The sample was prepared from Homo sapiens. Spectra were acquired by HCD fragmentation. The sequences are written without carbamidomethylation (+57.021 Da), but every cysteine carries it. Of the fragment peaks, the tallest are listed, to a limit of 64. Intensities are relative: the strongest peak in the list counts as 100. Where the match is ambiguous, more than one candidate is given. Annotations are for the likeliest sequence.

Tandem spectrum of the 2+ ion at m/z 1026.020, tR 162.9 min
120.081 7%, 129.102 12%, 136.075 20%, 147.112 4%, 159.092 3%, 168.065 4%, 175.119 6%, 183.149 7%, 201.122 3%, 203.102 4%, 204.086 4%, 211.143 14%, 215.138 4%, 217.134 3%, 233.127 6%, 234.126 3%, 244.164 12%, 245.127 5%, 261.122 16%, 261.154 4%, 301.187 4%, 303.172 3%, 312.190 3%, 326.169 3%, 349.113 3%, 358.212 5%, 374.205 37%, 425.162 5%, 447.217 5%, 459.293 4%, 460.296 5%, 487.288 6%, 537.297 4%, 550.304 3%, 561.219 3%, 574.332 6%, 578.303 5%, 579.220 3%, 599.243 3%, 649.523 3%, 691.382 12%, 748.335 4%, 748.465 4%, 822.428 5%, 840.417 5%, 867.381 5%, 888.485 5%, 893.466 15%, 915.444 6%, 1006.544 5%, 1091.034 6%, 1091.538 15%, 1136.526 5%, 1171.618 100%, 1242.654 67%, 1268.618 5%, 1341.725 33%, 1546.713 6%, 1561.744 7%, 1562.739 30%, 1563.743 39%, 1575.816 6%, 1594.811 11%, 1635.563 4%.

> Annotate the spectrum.
  120.081 imm(F)
  159.092 imm(W)
  175.119 y1
  215.138 b2
  303.172 y2
  574.332 y5
  888.485 y8
  1171.618 y10
  1242.654 y11
  1341.725 y12
  1546.713 b14-H2O
  1575.816 y14

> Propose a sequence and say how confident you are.
1. ITTCSFVAPWNSLSLAQR [almost certain, 99%]

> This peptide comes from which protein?
Metalloproteinase inhibitor 1 (TIMP1, P01033), residues 119 to 136.

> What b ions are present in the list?
b2.